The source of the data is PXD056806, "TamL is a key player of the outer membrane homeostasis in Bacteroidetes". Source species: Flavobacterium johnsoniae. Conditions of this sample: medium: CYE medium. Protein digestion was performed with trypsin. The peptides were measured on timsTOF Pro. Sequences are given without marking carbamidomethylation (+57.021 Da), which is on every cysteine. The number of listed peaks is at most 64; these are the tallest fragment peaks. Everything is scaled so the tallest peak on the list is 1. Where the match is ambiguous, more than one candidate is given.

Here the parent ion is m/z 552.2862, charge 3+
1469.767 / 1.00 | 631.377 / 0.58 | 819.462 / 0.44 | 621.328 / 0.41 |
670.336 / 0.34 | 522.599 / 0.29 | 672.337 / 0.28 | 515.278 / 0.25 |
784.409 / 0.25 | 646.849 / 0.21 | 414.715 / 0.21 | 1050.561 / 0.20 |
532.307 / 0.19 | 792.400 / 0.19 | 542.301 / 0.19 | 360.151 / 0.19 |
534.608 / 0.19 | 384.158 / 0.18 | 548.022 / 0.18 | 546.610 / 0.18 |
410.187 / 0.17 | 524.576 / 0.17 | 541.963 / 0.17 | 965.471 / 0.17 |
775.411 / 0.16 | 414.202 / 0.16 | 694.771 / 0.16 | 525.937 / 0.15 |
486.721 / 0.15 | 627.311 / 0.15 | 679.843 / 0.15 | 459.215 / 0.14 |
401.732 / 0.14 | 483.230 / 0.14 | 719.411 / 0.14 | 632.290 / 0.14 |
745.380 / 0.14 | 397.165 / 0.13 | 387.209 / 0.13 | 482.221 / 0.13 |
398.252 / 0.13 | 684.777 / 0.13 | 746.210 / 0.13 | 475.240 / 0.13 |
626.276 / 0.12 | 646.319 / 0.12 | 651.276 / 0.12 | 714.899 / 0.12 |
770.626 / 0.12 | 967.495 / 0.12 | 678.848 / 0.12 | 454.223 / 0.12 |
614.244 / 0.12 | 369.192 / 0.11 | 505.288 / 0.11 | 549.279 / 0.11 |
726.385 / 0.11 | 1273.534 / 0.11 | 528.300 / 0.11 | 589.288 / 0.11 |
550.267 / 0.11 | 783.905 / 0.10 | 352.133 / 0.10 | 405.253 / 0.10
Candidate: ANLDKFM(ox)TSVQGSIK
How sure: 99%
Mods: oxidation on M7; Elemental formula: C71H119N19O24S; Matched intensity: 44%; Source protein: Outer membrane transport energization protein ExbB (SAMN05444388_11113, A0A1M5T6X2); Location: 96-110; Residues the ladder does not order: F6-M7, T8-S9, Q11-K15
Interpreted peaks: 397.165 is b4-NH3, 410.187 is b7-NH3++, 414.202 is b4, 475.240 is y9-NH3++, 515.278 is y5-NH3, 532.307 is y5, 542.301 is b5, 546.610 is prec-NH3+++, 621.328 is y11++, 631.377 is y6, 646.849 is y12-CH4SO++, 670.336 is y12-NH3++, 672.337 is b6-NH3, 678.848 is y12++, 726.385 is y13-H2O++, 783.905 is y14-NH3++, 792.400 is y14++, 819.462 is y8, 1469.767 is y13